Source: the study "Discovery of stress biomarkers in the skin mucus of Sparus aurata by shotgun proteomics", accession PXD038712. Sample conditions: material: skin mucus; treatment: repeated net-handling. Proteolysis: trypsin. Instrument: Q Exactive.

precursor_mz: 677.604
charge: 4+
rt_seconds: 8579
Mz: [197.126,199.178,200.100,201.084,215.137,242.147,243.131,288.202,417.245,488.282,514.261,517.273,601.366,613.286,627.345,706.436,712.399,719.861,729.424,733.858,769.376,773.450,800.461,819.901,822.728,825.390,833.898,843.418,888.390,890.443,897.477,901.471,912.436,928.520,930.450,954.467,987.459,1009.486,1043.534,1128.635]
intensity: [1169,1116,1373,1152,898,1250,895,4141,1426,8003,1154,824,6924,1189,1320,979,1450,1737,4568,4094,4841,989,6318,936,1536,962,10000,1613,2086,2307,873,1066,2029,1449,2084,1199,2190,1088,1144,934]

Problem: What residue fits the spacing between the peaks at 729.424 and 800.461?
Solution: Peak-to-peak difference 71.037; matches alanine (A), residue mass 71.037.

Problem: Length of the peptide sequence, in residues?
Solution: 24 amino acid residues.

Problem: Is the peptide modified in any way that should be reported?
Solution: None.

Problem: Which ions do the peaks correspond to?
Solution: 288.202: y2, 417.245: y3, 488.282: y4, 601.366: y5, 729.424: y6, 800.461: y7, 928.520: y8, 613.286: b11++, 733.858: b13++, 769.376: b14++, 833.898: b15++, 890.443: b16++, 954.467: b17++, 712.399: y6-NH3, 825.390: b15-NH3++, 200.100: int(QA), 201.084: int(AE), 215.137: int(LE-CO), 242.147: int(QI), 243.131: int(LE)

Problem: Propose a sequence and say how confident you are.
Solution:
* KLEGDSTELHDQIAELQAQIAELR (confidence 0.99)

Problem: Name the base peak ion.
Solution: The annotation at m/z 833.898 is b15++, which stands for the first 15 residues (KLEGDSTELHDQIAE), charge 2+.

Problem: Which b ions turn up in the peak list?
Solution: b11, b13, b14, b15, b16 and b17.

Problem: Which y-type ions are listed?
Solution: y2, y3, y4, y5, y6, y7 and y8.

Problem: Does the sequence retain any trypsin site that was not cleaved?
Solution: The missed-cleavage count is 1, with no cut after K1.